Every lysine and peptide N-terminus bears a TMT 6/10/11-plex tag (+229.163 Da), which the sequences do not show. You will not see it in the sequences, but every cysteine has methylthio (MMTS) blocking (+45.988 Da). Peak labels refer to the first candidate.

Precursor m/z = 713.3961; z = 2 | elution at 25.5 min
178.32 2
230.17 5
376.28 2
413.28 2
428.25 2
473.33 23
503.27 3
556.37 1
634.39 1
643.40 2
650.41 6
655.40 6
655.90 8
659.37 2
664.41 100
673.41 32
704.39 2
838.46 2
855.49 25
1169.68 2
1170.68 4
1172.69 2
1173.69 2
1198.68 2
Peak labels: y1 376.28 | y2 473.33 | b3 503.27 | b4 659.37 | y3-H3PO4 556.37 | y5-H3PO4^2 413.28 | b6-H3PO4 855.49 | b6-H3PO4^2 428.25 | precursor-H3PO4^2 664.41 | precursor-H2O^2 704.39 | tag ion 230.17
Best match: SADRLT[Phospho]PK, confident
Mods: phosphorylation on T6 | Calculated monoisotopic mass: 1424.7794 Da | Precursor mass error: -1.2 ppm | Explained intensity: 70% | Bonds covered: 4 of 7 | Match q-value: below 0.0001 | Source protein: Phosphatidate phosphatase LPIN1 (Lpin1, Q91ZP3) | Protein positions: 293-300 | Protein's organism: Mus musculus

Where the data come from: This one is from Mus musculus. Recorded for this sample: strain: C57BL/6J; material: quadriceps muscle; extract: TiO2 phosphopeptide enrichment (acetyl-lysine flow-through); sex: female; mixed groups: young, aged, aged + Corylin, pooled reference. The proteins underwent trypsin digestion. Measurements were performed with Orbitrap Fusion Lumos as the instrument.